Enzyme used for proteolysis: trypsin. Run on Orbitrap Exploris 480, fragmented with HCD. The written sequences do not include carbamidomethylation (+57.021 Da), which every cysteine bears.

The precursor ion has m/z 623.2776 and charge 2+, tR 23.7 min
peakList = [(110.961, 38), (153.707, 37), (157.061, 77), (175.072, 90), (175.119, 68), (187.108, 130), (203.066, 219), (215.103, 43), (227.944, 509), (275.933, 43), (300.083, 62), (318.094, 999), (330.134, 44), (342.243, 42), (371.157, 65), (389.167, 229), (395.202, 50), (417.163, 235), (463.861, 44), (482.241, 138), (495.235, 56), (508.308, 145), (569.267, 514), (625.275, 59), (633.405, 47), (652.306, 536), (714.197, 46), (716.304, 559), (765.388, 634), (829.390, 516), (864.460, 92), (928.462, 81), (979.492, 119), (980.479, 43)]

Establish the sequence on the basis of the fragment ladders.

With m/z 623.2776 and charge 2+, the precursor has a neutral mass of 1244.541 Da.

We read the y series from the C-terminus, starting from water plus a proton (19.018):
y1 175.119: +156.101 = R
y3 395.202: +220.083 = a gap that may be G + Y (this step gives no order)
y4 482.241: +87.039 = S
y5 569.267: +87.026 = S
y6 716.304: +147.037 = M(+15.99)
y7 829.390: +113.086 = L/I
y8 928.462: +99.072 = V
What is left from the last y ion to MH+: 317.09 = an unresolved gap

With a proton (1.007) as the starting point, the b ladder from the N-terminus reads:
b2 203.066: +202.059 = a gap that may be A + M, or D + S (this step gives no order)
b3 318.094: +115.028 = D
b4 417.163: +99.069 = V

From these steps alone: [202.059]DVLM(+15.99)SS[220.083]R. Mass does not tell L from I, so L stands for either.

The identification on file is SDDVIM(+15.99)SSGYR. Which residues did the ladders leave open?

202.059 Da is SD, whose residues add up to 202.059.
220.083 Da is GY, whose residues add up to 220.085.
The peptide's calculated mass is 1244.534 Da.

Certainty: confident, 99%
Marked peaks: y1 = 175.119, y3 = 395.202, y4 = 482.241, y5 = 569.267, y6 = 716.304, y7 = 829.390, y8 = 928.462, b2 = 203.066, b3 = 318.094, b4 = 417.163, y6-64 = 652.306, y7-64 = 765.388, y8-64 = 864.460, y9-64 = 979.492, b3-18 = 300.083, a2 = 175.072, a4 = 389.167, int DV-28 = 187.108, int DV = 215.103